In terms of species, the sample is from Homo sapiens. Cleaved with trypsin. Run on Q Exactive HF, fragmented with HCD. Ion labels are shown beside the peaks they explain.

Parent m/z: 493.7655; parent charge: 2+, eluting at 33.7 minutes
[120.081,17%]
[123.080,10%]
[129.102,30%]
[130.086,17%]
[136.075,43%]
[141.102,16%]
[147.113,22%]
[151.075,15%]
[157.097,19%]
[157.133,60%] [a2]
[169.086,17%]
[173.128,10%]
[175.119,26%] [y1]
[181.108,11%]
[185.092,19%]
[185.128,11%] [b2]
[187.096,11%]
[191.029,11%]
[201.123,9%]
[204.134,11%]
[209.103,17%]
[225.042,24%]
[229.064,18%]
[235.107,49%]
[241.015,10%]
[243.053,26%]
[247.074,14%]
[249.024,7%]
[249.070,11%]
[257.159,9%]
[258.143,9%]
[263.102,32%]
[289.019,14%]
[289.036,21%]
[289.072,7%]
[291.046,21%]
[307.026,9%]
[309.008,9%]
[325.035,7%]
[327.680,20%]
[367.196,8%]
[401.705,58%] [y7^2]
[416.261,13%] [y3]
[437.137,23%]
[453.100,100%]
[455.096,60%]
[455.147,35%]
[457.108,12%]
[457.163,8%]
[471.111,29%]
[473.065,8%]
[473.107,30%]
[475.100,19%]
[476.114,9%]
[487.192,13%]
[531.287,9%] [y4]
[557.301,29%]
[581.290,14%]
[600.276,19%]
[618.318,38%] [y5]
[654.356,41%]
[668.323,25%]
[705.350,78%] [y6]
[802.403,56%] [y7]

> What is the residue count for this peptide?
Residues: 9.

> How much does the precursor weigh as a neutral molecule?
Taking the proton mass 1.00728 off the m/z and then multiplying by 2 gives 985.516 Da.

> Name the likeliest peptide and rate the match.
AIPSSDQIR (99%)